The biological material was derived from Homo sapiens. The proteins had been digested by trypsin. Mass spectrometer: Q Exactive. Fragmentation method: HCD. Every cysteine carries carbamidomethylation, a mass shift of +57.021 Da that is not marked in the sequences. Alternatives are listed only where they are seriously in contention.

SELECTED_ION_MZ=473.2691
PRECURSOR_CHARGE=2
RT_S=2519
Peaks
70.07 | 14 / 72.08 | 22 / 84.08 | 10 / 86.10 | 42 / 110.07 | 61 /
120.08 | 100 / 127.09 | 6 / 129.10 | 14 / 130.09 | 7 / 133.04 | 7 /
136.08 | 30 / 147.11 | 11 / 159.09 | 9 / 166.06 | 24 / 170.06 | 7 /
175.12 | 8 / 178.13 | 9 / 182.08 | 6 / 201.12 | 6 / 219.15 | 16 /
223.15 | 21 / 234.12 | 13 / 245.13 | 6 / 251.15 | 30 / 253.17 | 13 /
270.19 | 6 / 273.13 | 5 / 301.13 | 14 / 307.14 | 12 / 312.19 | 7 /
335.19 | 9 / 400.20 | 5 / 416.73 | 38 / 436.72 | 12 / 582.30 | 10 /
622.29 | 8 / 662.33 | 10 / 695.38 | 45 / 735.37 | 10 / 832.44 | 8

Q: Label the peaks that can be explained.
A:
ion	m/z
y1 +K	147.11
y2 +C	307.14
y5 +FKL	695.38
y6 +H	832.44
y6^2	416.73
b2 +LH	251.15
y1-H2O	129.10
y1-NH3	130.09
a2	223.15
Imm-K-NH3	84.08
Imm-L/I	86.10
Imm-H	110.07
Imm-F	120.08
Imm-C(cam)	133.04

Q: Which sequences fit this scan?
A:
* LHFKLCK (0.98)